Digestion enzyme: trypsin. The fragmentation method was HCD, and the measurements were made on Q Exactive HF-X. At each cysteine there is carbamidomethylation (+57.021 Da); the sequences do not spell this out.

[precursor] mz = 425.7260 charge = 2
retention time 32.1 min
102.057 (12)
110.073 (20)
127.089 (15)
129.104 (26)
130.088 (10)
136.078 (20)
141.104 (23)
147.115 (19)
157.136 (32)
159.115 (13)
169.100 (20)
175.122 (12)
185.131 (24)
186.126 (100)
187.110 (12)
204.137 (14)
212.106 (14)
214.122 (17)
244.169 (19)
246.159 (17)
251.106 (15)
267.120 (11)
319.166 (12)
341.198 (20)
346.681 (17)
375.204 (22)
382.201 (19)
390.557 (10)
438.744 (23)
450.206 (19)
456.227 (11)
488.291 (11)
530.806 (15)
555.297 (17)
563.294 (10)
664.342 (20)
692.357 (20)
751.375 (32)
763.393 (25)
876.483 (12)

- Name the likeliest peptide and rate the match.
  VSTLMGDK [0.99]

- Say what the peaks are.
  147.115 y1+; 319.166 y3+; 450.206 y4+; 563.294 y5+; 664.342 y6+; 751.375 y7+; 187.110 b2+; 129.104 y1-H2O+; 130.088 y1-NH3+; 169.100 b2-H2O+; 159.115 a2+
Apparently also in the isolation window: NVAIIAHVDHGK (3+, m/z 425.24): 204.137 y2+; 214.122 b2+; 341.198 y3+; 456.227 y4+; 555.297 y5+; 692.357 y6+; 763.393 y7+; 876.483 y8+